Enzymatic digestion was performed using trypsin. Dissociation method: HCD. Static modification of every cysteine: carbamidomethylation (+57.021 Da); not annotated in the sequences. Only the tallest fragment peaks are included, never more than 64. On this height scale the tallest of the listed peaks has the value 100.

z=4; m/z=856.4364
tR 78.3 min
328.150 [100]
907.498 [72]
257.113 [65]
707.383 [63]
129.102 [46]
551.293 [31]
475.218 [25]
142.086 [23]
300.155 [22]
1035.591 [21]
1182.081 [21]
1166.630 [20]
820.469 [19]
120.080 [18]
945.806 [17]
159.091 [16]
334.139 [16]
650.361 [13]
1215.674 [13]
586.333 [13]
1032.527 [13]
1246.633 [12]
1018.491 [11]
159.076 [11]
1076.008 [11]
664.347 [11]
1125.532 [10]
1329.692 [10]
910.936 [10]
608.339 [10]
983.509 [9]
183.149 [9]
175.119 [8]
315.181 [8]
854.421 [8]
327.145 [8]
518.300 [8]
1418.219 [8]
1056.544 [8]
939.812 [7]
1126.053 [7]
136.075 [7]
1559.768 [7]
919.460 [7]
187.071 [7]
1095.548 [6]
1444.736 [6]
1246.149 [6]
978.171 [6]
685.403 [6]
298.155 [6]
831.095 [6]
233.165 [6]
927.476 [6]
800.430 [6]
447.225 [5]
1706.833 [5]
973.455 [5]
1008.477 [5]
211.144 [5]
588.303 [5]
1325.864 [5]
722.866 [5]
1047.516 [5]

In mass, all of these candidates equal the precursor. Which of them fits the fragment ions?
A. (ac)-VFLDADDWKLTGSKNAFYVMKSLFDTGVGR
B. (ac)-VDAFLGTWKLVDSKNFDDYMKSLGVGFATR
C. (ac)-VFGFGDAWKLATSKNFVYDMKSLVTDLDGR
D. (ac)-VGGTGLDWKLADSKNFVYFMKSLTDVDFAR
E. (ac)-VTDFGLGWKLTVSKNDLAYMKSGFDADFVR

It is B, (ac)-VDAFLGTWKLVDSKNFDDYMKSLGVGFATR.

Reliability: confident, 99%
Marked peaks: 328.150 b3, 907.498 y9, 257.113 b2, 707.383 y7, 551.293 y5, 475.218 b4, 142.086 b1, 300.155 a3, 1035.591 y10, 1182.081 y21²⁺, 1166.630 y11, 820.469 y8, 120.080 imm(F), 945.806 y25³⁺, 159.091 imm(W), 334.139 int(DAF), 650.361 y6, 1032.527 y27³⁺, 1018.491 y18²⁺, 159.076 int(GT), 1076.008 y19²⁺, 1125.532 y20²⁺, 1329.692 y12, 910.936 y16²⁺, 983.509 y26³⁺, 175.119 y1, 315.181 int(WK), 518.300 y10²⁺, 1418.219 y25²⁺, 136.075 imm(Y), 1559.768 y14, 187.071 int(DA), 1444.736 y13, 1246.149 y22²⁺, 831.095 y22³⁺, 447.225 a4, 1706.833 y15, 588.303 b5, 722.866 y13²⁺, 1047.516 b18²⁺